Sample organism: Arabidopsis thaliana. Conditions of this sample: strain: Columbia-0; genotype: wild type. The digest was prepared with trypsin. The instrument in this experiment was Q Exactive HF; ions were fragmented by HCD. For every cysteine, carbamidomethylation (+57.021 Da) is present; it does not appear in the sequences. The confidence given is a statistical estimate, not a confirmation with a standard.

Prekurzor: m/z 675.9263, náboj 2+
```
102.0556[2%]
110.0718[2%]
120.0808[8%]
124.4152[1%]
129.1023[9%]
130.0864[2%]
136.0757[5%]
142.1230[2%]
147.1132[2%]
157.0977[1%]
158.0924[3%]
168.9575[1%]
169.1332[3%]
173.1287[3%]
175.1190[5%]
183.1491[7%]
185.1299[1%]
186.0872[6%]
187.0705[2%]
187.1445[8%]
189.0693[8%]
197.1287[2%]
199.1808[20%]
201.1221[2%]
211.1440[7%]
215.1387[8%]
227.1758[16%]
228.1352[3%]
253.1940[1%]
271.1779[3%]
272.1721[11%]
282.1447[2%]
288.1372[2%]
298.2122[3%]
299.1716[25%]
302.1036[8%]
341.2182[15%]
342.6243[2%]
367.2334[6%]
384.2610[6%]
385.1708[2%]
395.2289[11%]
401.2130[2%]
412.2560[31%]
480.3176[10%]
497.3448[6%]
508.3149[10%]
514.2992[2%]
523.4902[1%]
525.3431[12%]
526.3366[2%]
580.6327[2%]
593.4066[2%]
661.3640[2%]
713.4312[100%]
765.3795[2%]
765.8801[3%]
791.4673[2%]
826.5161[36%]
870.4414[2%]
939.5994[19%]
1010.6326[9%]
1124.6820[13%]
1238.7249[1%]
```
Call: LLNALLPILQSR, probability 99%
Mods: none; Elemental formula: C62H111N17O16; Intensity explained: 72%; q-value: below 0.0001; Protein: WD repeat protein (PCP1, Q8L403); Species: Arabidopsis thaliana; Neutral mass: 1349.838 Da
What each peak is: 158.09 y1-NH3, 175.12 y1, 183.15 internal LP-CO, 185.13 internal AL, 186.09 internal NA, 199.18 a2, 211.14 internal LP, 227.18 b2, 228.14 internal LN, 298.21 internal ALL, 299.17 internal LNA, 341.22 b3, 384.26 a4, 395.23 b4-NH3, 412.26 b4, 497.34 a5, 508.31 b5-NH3, 525.34 b5, 713.43 y6, 826.52 y7, 939.60 y8, 1010.63 y9, 1124.68 y10